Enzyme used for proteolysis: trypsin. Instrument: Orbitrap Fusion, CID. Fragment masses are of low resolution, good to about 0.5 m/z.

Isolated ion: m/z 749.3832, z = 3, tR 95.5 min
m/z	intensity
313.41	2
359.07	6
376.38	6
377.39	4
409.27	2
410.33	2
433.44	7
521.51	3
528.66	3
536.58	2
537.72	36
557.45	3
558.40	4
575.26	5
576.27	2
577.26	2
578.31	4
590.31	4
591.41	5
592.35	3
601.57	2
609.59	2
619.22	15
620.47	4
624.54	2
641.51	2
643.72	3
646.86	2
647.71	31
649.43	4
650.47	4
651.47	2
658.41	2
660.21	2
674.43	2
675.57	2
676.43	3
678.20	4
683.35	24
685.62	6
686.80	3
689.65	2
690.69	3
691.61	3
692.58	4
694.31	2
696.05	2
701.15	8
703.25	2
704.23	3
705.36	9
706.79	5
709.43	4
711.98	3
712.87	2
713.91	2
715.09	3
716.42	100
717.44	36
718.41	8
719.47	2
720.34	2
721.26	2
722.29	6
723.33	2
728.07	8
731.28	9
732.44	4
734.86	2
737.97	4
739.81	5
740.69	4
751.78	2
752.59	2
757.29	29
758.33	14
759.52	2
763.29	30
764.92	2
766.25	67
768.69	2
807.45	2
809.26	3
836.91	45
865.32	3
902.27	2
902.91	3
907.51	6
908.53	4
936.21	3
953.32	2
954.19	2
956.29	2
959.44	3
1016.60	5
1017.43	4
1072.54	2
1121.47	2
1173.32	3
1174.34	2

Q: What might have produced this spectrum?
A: ITDNMFC(cam)AGYK(tmt)PGEGK(tmt) (very strong, 99%)

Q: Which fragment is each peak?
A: y1 = 376.38, y2 = 433.44, y6^2+ = 537.72, b5 = 575.26, b5 isotope = 576.27, y4 = 619.22, y8^2+ = 647.71, y9^2+ = 683.35, b6-NH3 = 705.36, y5 = 716.42, y5 isotope = 717.44, b6 = 722.29, b6 isotope = 723.33, b11-H2O^2+ or b11-NH3^2+ = 757.29, y10^2+ = 763.29, b11^2+ = 766.25, y11^2+ = 836.91, b8 = 953.32